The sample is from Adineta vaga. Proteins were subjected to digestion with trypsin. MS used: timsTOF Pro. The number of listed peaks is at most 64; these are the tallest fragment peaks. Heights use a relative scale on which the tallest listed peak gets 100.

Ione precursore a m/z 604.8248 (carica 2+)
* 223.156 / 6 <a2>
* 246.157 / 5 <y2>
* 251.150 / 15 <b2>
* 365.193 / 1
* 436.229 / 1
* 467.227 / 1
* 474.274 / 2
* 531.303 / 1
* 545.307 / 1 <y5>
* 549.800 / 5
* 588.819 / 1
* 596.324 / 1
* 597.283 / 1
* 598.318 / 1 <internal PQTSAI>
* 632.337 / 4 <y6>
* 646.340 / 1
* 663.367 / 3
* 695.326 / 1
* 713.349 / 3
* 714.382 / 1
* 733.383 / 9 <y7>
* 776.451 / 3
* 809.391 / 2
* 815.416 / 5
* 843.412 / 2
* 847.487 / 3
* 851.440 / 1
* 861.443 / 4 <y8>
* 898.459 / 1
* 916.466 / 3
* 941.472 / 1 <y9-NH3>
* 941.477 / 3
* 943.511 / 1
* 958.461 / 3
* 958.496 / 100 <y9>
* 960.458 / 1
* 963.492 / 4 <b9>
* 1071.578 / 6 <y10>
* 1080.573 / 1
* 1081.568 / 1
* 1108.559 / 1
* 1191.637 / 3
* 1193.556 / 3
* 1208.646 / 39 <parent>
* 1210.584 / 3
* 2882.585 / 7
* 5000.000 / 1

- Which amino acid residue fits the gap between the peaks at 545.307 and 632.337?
  Difference 87.030, in line with serine (S) (residue mass 87.032).

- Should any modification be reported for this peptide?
  Nope.

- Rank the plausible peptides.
  HLPQTSAIDAR (99%)

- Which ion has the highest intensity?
  The ion observed at m/z 958.496 is y9. It represents the last 9 residues (PQTSAIDAR), charge 1+.

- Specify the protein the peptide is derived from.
  Structural maintenance of chromosomes protein (EDS130_LOCUS5709, A0A813SWH6, Adineta ricciae), residues 1054 to 1064 (other genes whose proteins hold it: 13).

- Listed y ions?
  y2, y5, y6, y7, y8, y9 and y10.

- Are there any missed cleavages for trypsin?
  Count: 0.